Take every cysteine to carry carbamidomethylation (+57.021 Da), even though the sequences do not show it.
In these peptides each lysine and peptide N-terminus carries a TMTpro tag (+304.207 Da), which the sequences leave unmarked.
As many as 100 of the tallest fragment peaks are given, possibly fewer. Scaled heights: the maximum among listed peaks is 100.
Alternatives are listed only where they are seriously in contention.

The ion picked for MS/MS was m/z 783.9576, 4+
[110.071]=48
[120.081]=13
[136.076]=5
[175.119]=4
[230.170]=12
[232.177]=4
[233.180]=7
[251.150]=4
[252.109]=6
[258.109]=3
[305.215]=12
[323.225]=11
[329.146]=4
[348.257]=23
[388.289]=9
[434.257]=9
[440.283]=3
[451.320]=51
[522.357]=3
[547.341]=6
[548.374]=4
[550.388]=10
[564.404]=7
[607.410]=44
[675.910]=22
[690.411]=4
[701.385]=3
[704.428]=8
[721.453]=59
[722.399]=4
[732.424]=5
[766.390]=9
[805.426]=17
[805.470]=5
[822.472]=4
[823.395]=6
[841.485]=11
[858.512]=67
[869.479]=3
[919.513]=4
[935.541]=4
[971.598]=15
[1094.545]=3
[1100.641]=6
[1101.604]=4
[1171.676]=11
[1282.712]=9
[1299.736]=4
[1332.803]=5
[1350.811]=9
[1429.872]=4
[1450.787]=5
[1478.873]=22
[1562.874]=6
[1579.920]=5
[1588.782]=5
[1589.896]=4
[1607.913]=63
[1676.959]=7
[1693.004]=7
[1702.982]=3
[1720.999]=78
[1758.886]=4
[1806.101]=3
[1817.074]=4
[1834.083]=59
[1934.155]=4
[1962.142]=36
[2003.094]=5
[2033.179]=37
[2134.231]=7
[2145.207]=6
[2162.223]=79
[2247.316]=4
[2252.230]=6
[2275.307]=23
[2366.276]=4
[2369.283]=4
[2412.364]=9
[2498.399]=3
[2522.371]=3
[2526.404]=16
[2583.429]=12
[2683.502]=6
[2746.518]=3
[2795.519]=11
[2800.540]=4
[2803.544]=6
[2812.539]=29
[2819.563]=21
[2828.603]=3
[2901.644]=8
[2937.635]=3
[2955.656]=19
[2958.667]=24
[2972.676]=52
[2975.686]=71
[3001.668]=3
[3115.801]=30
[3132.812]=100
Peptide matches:
1) EIEELKQELIQAEIHNGVK (99%)
Mods: only the fixed ones; Chemical formula: C121[13C]21H237N29[15N]6O42; Theoretical neutral mass: 3131.8012 Da; Precursor error: +0.0 ppm; Share of listed intensity explained: 67%; Cleavages seen: 16 of 18; Protein: Aminoacyl tRNA synthetase complex-interacting multifunctional protein 1 (Aimp1, Q4G079); Taxon: Rattus norvegicus; Neutral mass: 3131.801 Da; Order not shown by the fragments: L5-K6
Explained peaks: Imm-H (110.071); int. IH (251.150); int. HN (252.109); int. QE (258.109); whole tag (305.215); int. QAE (329.146); b1 (434.257); y1 (451.320); b2 (547.341); y2 (550.388); y3 (607.410); b6^2+ (675.910); int. KQE (690.411); y4-NH3 (704.428); y4 (721.453); b4 (805.426); y5-NH3 (841.485); y5 (858.512); y6 (971.598); y7 (1100.641); y8 (1171.676); y9-NH3 (1282.712); y9 (1299.736); b6-H2O (1332.803); b6 (1350.811); b7 (1478.873); a8 (1579.920); b8-H2O (1589.896); b8 (1607.913); a9 (1693.004); b9-H2O (1702.982); b9 (1720.999); b10 (1834.083); a11 (1934.155); b11 (1962.142); b12 (2033.179); a13 (2134.231); b13-NH3 (2145.207); b13 (2162.223); a14 (2247.316); b14 (2275.307); b15 (2412.364); a16 (2498.399); b16 (2526.404); b17 (2583.429); parent (3132.812)

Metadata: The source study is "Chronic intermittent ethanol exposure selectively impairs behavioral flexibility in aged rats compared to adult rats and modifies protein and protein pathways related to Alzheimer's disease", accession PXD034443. Species sampled: Rattus norvegicus. Peptides were produced with trypsin as the protease. For these measurements the instrument was Q Exactive HF.